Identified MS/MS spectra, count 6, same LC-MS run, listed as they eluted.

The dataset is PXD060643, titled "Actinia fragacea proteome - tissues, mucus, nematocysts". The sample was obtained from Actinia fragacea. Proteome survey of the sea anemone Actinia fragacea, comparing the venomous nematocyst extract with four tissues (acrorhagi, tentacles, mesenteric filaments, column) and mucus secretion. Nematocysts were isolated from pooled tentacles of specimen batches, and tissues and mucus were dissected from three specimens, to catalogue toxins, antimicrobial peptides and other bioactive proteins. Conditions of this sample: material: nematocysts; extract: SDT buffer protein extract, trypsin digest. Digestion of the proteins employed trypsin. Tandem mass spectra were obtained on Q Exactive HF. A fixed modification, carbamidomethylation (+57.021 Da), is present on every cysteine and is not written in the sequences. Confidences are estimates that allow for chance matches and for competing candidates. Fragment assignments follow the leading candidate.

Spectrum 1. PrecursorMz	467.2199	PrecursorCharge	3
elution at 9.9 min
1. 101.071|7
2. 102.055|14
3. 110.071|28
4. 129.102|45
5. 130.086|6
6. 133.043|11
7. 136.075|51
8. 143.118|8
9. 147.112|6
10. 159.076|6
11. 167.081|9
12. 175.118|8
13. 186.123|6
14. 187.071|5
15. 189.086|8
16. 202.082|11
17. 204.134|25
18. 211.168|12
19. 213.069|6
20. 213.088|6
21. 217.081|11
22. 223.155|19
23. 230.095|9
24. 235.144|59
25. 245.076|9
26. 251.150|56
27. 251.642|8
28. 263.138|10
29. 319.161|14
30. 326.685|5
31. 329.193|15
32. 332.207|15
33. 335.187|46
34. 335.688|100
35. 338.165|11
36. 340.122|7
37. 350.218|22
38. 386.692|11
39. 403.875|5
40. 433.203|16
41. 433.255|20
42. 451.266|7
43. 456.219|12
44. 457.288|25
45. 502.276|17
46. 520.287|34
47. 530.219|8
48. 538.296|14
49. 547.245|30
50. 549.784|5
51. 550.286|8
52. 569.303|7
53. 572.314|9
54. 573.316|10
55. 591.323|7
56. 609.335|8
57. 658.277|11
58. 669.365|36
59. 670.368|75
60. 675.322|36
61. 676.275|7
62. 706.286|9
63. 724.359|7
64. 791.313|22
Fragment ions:
y(1)	147.112
y(2)	204.134
y(3)	319.161
y(4)	433.203
y(5)	547.245
y(7)	791.313
b(2)	251.150
b(3)	350.218
b(4)	451.266
b(5)	538.296
b(6)	609.335
b(7)	724.359
y(1)-18	129.102
y(1)-17	130.086
y(2)-18	186.123
y(5)-17	530.219
y(6)-18	658.277
b(3)-18	332.207
b(4)-18	433.255
b(5)-18	520.287
b(6)-18	591.323
a(2)	223.155
imm(E)	102.055
imm(H)	110.071
Suggested sequence: HLVTSADENNDGK (prob. 0.99)

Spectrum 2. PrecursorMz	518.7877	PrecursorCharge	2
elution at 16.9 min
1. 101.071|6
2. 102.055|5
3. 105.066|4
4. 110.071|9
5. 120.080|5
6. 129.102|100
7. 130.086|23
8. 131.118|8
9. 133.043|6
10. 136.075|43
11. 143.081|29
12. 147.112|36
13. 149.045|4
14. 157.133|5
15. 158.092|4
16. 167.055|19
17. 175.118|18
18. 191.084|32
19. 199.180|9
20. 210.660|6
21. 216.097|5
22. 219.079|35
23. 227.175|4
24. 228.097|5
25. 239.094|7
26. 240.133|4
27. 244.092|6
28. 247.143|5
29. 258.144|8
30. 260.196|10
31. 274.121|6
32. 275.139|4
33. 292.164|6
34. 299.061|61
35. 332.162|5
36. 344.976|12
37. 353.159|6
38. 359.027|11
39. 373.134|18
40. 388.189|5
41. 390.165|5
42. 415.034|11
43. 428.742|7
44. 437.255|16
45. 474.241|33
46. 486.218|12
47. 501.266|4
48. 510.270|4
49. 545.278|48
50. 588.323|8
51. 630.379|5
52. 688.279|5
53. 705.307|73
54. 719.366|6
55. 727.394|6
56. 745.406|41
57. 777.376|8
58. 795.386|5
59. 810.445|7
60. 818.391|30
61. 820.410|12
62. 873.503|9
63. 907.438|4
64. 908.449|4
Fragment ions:
y(1)	147.112
y(2)	260.196
y(5)	630.379
y(6)	745.406
y(7)	873.503
y(7)^2	437.255
b(2)	292.164
b(6)	777.376
y(1)-18	129.102
y(1)-17	130.086
y(6)-18	727.394
y(7)-17^2	428.742
b(2)-17	275.139
b(3)-17	390.165
prec-17^2	510.270
internal DQE	373.134
internal DQEL	486.218
imm(Q)	101.071
imm(E)	102.055
imm(Y)	136.075
Suggested sequence: YKDQELIK (prob. 0.95)
Probable second peptide in the scan: SMICAGGQGR/2 at m/z 518.74, with y(1) 175.118, b(2) 219.079, b(3) 332.162, y(5) 474.241, y(6) 545.278, y(7) 705.307, y(8) 818.391

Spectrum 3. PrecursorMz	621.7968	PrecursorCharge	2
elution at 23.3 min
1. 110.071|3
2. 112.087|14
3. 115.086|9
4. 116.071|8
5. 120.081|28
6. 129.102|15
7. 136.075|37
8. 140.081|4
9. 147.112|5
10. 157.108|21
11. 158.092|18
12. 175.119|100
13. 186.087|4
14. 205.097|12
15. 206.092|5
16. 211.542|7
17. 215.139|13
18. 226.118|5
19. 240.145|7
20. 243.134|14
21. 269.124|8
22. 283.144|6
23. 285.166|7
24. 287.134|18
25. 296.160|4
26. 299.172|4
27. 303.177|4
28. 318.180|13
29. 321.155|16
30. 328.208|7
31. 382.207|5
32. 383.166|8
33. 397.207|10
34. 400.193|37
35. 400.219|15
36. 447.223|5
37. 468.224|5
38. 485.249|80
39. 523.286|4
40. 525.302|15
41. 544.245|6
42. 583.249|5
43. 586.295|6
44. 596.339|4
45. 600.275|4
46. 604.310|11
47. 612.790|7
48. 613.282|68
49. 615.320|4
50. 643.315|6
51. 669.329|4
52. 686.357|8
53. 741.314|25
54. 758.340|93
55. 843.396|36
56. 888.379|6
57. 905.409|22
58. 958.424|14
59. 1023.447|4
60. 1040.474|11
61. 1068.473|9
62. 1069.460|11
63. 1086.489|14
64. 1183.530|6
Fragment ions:
y(1)	175.119
y(3)	485.249
y(4)	600.275
y(7)	843.396
y(8)	958.424
y(9)	1086.489
b(2)	285.166
b(3)	400.193
b(5)	544.245
b(6)	643.315
b(7)	758.340
b(8)	905.409
b(9)	1068.473
y(1)-18	157.108
y(1)-17	158.092
y(2)-17	321.155
y(3)-17	468.224
y(4)-17	583.249
y(9)-17	1069.460
b(3)-17	383.166
b(7)-17	741.314
b(8)-17	888.379
a(6)	615.320
a(9)	1040.474
prec-18^2	612.790
prec-17^2	613.282
imm(R-17)	112.087
imm(F)	120.081
imm(Y)	136.075
Suggested sequence: RQDGSVDFYR (prob. 0.99)

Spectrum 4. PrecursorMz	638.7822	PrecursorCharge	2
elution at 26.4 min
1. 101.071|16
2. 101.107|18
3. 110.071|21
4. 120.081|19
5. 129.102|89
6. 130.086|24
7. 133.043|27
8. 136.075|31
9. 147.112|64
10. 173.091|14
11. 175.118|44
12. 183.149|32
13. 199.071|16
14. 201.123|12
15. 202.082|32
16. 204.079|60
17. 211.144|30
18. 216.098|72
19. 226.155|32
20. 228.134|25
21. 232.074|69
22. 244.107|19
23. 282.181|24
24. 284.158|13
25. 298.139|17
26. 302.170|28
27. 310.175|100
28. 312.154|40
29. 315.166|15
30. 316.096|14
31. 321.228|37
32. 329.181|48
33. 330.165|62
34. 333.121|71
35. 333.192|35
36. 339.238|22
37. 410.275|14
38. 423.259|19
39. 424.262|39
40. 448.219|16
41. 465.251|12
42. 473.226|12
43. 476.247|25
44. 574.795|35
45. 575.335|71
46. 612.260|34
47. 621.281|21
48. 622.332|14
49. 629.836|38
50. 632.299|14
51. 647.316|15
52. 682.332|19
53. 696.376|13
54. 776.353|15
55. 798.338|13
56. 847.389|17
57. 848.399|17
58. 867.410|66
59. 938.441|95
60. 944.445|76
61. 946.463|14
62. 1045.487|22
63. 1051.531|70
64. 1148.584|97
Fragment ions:
y(1)	147.112
y(2)	333.192
y(3)	448.219
y(5)	647.316
y(6)	776.353
y(7)	847.389
y(8)	944.445
y(9)	1045.487
b(2)	232.074
b(3)	333.121
y(1)-18	129.102
y(1)-17	130.086
a(1)	133.043
a(2)	204.079
internal PAE	298.139
internal PAEAQD	612.260
imm(Q)	101.071
imm(K)	101.107
y(7) M+1	848.399
Suggested sequence: CATPAEAQDWK (prob. 0.99)

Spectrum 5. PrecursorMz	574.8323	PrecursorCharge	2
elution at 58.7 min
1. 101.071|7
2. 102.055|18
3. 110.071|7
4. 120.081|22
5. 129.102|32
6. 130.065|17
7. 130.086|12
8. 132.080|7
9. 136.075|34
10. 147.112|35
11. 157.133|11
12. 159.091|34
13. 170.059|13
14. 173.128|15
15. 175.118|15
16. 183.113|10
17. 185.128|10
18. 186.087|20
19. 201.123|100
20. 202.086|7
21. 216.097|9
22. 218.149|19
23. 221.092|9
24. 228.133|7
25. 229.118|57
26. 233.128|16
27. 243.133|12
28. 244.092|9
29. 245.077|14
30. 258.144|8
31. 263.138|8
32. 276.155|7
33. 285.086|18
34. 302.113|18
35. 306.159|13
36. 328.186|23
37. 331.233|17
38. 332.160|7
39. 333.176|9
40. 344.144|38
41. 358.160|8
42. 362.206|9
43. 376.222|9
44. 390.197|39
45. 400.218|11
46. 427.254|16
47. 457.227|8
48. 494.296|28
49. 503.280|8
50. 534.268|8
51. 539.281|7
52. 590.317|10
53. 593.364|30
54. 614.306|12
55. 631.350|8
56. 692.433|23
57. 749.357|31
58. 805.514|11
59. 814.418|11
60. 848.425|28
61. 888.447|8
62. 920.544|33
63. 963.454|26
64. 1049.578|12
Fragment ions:
y(1)	147.112
y(2)	218.149
y(3)	331.233
y(4)	494.296
y(5)	593.364
y(6)	692.433
y(7)	805.514
y(8)	920.544
y(9)	1049.578
b(2)	229.118
b(3)	344.144
b(4)	457.227
y(1)-18	129.102
y(1)-17	130.086
a(2)	201.123
internal LA-28	157.133
internal LA	185.128
internal ED	245.077
internal VY	263.138
internal DLV	328.186
internal EDL	358.160
internal VVY	362.206
internal VYL	376.222
internal DLVV	427.254
imm(E)	102.055
imm(Y)	136.075
Suggested sequence: VEDLVVYLAK (prob. 0.99)

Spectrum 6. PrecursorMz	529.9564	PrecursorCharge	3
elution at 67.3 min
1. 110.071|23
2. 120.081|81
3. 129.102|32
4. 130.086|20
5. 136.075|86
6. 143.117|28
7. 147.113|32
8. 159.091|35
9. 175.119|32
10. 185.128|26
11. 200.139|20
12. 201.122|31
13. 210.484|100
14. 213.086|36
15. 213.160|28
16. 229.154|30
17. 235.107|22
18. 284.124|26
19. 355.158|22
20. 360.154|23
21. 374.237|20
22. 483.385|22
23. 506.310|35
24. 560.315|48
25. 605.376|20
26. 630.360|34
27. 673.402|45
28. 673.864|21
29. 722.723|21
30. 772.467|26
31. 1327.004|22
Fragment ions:
y(1)	147.113
y(3)	374.237
y(4)	560.315
y(5)	673.402
y(6)	772.467
b(2)	235.107
y(1)-18	129.102
y(1)-17	130.086
internal PEQ	355.158
imm(Y)	136.075
imm(W)	159.091
Suggested sequence: YAPEQNLVIWNIK (prob. 0.99)